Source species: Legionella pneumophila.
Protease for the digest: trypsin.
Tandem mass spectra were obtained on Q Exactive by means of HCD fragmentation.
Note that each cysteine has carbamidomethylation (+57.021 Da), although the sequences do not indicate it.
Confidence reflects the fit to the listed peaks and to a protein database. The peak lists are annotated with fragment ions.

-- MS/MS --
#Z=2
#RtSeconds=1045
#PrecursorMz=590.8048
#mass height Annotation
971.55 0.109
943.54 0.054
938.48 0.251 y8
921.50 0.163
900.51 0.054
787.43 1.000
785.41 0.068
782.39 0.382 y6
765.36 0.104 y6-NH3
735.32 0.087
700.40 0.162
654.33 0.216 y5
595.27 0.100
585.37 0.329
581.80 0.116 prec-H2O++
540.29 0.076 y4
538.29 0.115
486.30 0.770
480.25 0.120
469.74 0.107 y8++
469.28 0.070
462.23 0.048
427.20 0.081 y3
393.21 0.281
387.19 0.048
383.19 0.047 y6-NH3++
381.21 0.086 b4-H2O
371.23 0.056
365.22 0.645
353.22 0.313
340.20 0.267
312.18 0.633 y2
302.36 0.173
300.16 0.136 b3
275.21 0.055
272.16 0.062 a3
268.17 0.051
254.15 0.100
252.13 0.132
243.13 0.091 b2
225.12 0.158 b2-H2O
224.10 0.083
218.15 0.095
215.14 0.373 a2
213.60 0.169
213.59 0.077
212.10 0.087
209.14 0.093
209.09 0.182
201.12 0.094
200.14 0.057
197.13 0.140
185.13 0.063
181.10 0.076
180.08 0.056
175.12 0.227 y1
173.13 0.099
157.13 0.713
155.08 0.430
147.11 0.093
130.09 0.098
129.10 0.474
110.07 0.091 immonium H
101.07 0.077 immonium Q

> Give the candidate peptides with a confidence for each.
* ELGVQNLDHR [high, 90%]